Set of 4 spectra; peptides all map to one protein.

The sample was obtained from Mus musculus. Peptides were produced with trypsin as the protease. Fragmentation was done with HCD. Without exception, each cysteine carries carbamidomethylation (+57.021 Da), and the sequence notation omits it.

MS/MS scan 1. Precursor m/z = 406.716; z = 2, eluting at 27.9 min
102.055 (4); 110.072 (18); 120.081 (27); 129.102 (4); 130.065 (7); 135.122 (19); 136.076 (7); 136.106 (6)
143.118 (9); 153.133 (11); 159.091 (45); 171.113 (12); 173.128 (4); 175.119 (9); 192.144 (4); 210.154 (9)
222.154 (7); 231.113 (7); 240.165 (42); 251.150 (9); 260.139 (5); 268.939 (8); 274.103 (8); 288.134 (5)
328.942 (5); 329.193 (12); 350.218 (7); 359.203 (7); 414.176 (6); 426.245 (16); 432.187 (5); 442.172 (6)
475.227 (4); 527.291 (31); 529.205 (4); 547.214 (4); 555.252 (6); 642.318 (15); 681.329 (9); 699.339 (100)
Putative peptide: IGDTWSK[Label:13C(6)]
Confidence: 0.99
Also possible: nothing close
Ions assigned: 153.133: y1, 240.165: y2, 426.245: y3, 527.291: y4, 642.318: y5, 699.339: y6, 171.113: b2, 135.122: y1-H2O, 136.106: y1-NH3, 222.154: y2-H2O, 681.329: y6-H2O, 555.252: b5-H2O, 143.118: a2, 260.139: internal-TW-CO, 274.103: internal-GDT, 288.134: internal-TW, 159.091: imm W

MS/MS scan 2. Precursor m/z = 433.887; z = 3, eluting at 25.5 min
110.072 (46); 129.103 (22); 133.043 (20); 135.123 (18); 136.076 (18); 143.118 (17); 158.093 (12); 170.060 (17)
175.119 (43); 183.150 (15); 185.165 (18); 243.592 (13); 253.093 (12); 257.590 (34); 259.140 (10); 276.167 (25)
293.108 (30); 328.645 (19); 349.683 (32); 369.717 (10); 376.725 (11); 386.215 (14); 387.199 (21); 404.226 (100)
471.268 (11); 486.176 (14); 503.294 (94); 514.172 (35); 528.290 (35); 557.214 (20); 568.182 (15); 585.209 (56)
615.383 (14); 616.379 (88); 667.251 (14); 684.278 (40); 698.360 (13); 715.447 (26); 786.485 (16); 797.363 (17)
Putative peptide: CTDHAVLVQTR
Confidence: 0.99
Also possible: nothing close
Ions assigned: 175.119: y1, 276.167: y2, 404.226: y3, 503.294: y4, 616.379: y5, 715.447: y6, 786.485: y7, 514.172: b4, 257.590: b4++, 585.209: b5, 293.108: b5++, 684.278: b6, 797.363: b7, 158.093: y1-NH3, 259.140: y2-NH3, 386.215: y3-H2O, 387.199: y3-NH3, 133.043: a1, 486.176: a4, 557.214: a5, 253.093: internal-DH, 110.072: imm H

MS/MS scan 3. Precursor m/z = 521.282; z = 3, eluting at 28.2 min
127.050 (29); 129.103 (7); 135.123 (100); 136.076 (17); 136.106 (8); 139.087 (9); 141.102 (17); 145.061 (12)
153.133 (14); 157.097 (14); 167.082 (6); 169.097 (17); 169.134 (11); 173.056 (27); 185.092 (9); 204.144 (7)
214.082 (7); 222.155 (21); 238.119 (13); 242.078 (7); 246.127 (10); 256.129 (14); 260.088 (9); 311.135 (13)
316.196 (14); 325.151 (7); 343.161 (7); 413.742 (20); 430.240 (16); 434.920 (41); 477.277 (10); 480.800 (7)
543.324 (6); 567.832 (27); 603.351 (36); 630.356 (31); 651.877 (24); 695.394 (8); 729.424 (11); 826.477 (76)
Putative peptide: GDSPASSK[Label:13C(6)]PVSINYK[Label:13C(6)]
Confidence: 0.99
Also possible: nothing close
Ions assigned: 153.133: y1, 316.196: y2, 430.240: y3, 543.324: y4, 630.356: y5, 729.424: y6, 826.477: y7, 413.742: y7++, 480.800: y8++, 567.832: y10++, 603.351: y11++, 651.877: y12++, 434.920: y12+++, 695.394: y13++, 173.056: b2, 260.088: b3, 135.123: y1-H2O, 136.106: y1-NH3, 242.078: b3-H2O, 145.061: a2, 141.102: internal-PA-CO, 157.097: internal-SP-CO, 167.082: internal-SP-H2O, 169.097: internal-PA, 185.092: internal-SP, 204.144: internal-SK[Label:13C(6)]-H2O, 222.155: internal-SK[Label:13C(6)], 238.119: internal-SPA-H2O, 256.129: internal-SPA, 343.161: internal-SPAS, 477.277: internal-PASSK[Label:13C(6)], 136.076: imm Y

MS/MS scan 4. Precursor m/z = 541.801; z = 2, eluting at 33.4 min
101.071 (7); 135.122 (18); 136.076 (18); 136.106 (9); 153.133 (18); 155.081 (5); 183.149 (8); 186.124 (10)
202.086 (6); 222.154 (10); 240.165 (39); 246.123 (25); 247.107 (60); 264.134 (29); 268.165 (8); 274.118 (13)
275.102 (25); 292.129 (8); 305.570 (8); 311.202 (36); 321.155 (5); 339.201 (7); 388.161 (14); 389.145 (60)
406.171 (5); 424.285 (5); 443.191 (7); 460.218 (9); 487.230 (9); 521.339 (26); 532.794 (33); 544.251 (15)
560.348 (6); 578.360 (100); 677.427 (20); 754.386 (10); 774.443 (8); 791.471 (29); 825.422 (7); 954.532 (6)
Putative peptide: QYNVGPLASK[Label:13C(6)]
Confidence: 0.99
Also possible: nothing close
Ions assigned: 153.133: y1, 240.165: y2, 311.202: y3, 424.285: y4, 521.339: y5, 578.360: y6, 677.427: y7, 791.471: y8, 954.532: y9, 292.129: b2, 406.171: b3, 135.122: y1-H2O, 136.106: y1-NH3, 222.154: y2-H2O, 560.348: y6-H2O, 774.443: y8-NH3, 274.118: b2-H2O, 275.102: b2-NH3, 388.161: b3-H2O, 389.145: b3-NH3, 487.230: b4-H2O, 544.251: b5-H2O, 754.386: b7-H2O, 825.422: b8-H2O, 101.071: a1, 264.134: a2, 532.794: precursor-H2O++, 155.081: internal-GP, 268.165: internal-GPL, 339.201: internal-GPLA, 136.076: imm Y

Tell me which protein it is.
Fibronectin (Fn1, P11276).